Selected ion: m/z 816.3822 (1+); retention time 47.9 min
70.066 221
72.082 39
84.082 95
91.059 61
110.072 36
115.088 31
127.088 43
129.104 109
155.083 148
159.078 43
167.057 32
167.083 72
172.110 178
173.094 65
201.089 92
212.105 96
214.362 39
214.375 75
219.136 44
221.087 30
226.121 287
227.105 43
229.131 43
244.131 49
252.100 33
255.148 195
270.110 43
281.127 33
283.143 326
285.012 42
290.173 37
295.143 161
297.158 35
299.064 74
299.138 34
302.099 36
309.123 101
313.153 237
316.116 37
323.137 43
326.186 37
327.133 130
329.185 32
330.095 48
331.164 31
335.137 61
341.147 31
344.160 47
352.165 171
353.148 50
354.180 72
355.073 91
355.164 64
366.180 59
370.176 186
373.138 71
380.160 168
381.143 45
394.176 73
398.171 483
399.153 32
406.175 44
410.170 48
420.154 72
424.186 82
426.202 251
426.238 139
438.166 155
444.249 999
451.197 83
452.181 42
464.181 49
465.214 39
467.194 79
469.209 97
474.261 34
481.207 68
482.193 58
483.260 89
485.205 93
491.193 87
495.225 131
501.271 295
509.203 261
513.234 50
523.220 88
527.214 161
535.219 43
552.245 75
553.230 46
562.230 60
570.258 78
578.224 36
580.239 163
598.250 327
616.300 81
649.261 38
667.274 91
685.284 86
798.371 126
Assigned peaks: 70.066 immonium P, 173.094 a2, 201.089 b2, 212.105 internal-GPG, 219.136 y2, 226.121 internal-PGA, 270.110 internal-DGP, 283.143 internal-GPGA, 290.173 y3, 302.099 internal-EDG, 313.153 internal-PGAS, 316.116 b3, 327.133 internal-DGPG, 329.185 y4-H2O, 373.138 b4, 399.153 internal-EDGP, 426.238 y5-H2O, 444.249 y5, 452.181 b5-H2O, 483.260 y6-H2O, 501.271 y6, 509.203 b6-H2O, 527.214 b6, 570.258 a7, 580.239 b7-H2O, 598.250 b7, 616.300 y7, 667.274 b8-H2O, 685.284 b8, 798.371 parent-H2O
Interpretation: AEDGPGASL
Estimated confidence: confident, 99%
Lower-ranked matches: n/a
PTMs: none; Elemental formula: C33H53N9O15; Monoisotopic mass: 815.3661 Da; Precursor mass error: +10.8 ppm; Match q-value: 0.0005; Observed mass: 815.375 Da; Order not shown by the fragments: A1-E2, P5-G6

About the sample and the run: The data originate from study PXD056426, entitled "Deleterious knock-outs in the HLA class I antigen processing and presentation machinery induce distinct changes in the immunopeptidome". The analysed material came from Homo sapiens. Conditions of this sample: strain: HAP1; material: cultured cells; extract: HLA class I immunopeptides (W6/32 immunoprecipitation). Protease treatment was omitted before the peptides were measured. MS/MS on Q Exactive HF, fragmentation by HCD.